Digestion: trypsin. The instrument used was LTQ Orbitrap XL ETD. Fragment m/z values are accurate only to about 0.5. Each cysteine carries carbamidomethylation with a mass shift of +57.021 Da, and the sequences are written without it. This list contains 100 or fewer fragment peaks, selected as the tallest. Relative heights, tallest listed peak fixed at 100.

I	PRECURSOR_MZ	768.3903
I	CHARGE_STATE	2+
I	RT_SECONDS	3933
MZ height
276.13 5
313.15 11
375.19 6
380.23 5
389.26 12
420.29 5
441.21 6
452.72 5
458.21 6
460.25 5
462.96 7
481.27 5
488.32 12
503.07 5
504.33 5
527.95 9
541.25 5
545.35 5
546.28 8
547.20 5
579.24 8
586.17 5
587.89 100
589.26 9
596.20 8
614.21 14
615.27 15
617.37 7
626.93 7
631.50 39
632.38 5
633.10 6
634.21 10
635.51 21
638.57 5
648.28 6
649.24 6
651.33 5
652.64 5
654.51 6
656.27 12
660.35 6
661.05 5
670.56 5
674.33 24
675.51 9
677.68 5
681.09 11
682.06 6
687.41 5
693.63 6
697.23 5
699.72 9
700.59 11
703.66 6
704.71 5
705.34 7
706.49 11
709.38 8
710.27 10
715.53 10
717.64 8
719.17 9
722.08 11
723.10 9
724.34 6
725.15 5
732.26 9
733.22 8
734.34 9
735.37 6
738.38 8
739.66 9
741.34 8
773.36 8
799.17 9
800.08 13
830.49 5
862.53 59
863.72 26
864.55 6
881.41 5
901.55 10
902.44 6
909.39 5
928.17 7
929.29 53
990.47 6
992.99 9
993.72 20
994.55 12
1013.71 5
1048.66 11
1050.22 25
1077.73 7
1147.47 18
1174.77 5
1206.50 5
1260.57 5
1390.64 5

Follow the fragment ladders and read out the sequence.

Precursor at m/z 768.3903 and 2+, hence neutral mass 1534.766 Da.

Stepping through the y ions from the C-terminus, beginning from water plus a proton (19.018):
y2 276.13: +257.11 = a gap that may be A + W, or C(+57.02) + P, or E + K/Q, or R + T (this step gives no order)
y3 389.26: +113.13 = L/I
y4 488.32: +99.06 = V
y5 635.51: +147.19 = F
y6 706.49: +70.98 = A
y ion 862.53: +156.04 = a gap that may be R, or G + V (this step gives no order)
y ion 1077.73: +215.20 = a gap that may be K/Q + S, or N + T (this step gives no order)
y ion 1174.77: +97.04 = P
Spacing between the final y ion and MH+: 361.00 = a stretch of undetermined residues

b fragments, read from the N-terminus, starting with one proton (1.007):
b ion 546.28: +545.27 = a stretch of undetermined residues
b ion 674.33: +128.05 = K/Q
b ion 773.36: +99.03 = V
b ion 830.49: +57.13 = G
b ion 901.55: +71.06 = A
b ion 1048.66: +147.11 = F
b ion 1147.47: +98.81 = V
End of the b ladder to MH+ - H2O: 370.29 = a stretch of undetermined residues

b 546.28 plus y 1077.73 differs from the neutral mass plus two protons by 87.23 = S

Sequence with mass gaps: {361.00}PS(K/Q)VGAFVL{257.11}. L = Leu or Ile.

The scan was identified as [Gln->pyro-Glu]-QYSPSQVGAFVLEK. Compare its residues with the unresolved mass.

Gap 361.00 -> [Gln->pyro-Glu]-QYS (361.127)
Gap 257.11 -> EK (257.138)
The peptide's calculated mass is 1534.767 Da.

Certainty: very strong
Fragment annotation:
mz,ion
587.89,y(11)++
862.53,y(8)
631.50,y(12)++
863.72,y(8) 13C
674.33,b(6)
635.51,y(5)
1147.47,b(11)
389.26,y(3)
656.27,b(6)-H2O
488.32,y(4)
1048.66,b(10)
706.49,y(6)
901.55,b(9)
675.51,b(6) 13C
546.28,b(5)
773.36,b(7)
1077.73,y(10)
617.37,y(5)-H2O
441.21,b(4)-H2O
902.44,b(9) 13C
830.49,b(8)
1174.77,y(11)
276.13,y(2)